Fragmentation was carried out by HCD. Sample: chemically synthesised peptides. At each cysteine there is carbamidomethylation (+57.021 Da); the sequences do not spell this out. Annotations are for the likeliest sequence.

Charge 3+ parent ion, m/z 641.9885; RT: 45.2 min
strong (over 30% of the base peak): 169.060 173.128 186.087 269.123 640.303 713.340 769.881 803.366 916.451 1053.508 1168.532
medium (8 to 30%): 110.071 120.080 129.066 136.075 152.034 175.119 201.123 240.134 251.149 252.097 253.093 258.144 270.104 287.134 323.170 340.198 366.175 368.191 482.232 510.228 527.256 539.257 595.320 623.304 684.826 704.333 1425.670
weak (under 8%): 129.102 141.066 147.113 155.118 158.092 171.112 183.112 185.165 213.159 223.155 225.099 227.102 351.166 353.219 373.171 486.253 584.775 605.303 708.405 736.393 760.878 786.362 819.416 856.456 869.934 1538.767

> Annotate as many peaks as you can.
175.119 is y1+ | 482.232 is y4+ | 539.257 is y5+ | 640.303 is y6+ | 803.366 is y7+ | 916.451 is y8+ | 1053.508 is y9+ | 527.256 is y9++ | 1168.532 is y10+ | 584.775 is y10++ | 684.826 is y12++ | 1425.670 is y13+ | 713.340 is y13++ | 1538.767 is y14+ | 769.881 is y14++ | 819.416 is y15++ | 869.934 is y16++ | 186.087 is b2+ | 287.134 is b3+ | 704.333 is y13-H2O++ | 760.878 is y14-H2O++ | 169.060 is b2-NH3+ | 269.123 is b3-H2O+ | 270.104 is b3-NH3+ | 368.191 is b4-H2O+ | 158.092 is a2+ | 171.112 is int LG | 173.128 is int TV-CO | 183.112 is int TV-H2O | 185.165 is int VL-CO | 201.123 is int TV | 213.159 is int VL | 223.155 is int HL-CO | 225.099 is int DH-CO | 240.134 is int LGS-H2O | 251.149 is int HL | 253.093 is int DH | 258.144 is int LGS | 366.175 is int IDH | 373.171 is int GSID | 110.071 is imm H | 136.075 is imm Y

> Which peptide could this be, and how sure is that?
{"GQTVLGSIDHLYTGSGYR": "99%"}